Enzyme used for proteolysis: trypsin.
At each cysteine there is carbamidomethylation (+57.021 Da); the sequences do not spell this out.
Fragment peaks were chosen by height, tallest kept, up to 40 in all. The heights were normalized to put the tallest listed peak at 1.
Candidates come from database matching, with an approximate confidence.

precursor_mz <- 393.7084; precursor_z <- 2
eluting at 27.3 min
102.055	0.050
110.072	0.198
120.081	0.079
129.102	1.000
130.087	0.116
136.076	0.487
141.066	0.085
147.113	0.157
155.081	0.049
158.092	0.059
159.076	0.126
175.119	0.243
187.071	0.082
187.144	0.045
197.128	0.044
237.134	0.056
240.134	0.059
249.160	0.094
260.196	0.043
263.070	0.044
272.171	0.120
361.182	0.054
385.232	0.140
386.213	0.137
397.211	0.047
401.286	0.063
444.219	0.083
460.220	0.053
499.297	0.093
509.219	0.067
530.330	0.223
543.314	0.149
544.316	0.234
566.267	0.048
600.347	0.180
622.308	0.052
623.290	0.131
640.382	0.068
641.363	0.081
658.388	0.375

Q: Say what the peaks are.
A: 102.055 is immonium E, 158.092 is y1-NH3, 159.076 is a2, 175.119 is y1, 187.071 is b2, 272.171 is y2, 386.213 is y3, 499.297 is y4, 600.347 is y5

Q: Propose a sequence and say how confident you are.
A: GETLNPR, probability 98%

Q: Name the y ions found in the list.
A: y1, y2, y3, y4 and y5.

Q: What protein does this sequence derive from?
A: Retinol dehydrogenase 13 (Rdh13, Q8CEE7), residues 84 to 90.

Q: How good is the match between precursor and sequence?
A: The expected m/z is 393.7089, making the error -1.2 ppm.

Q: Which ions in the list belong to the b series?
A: b2.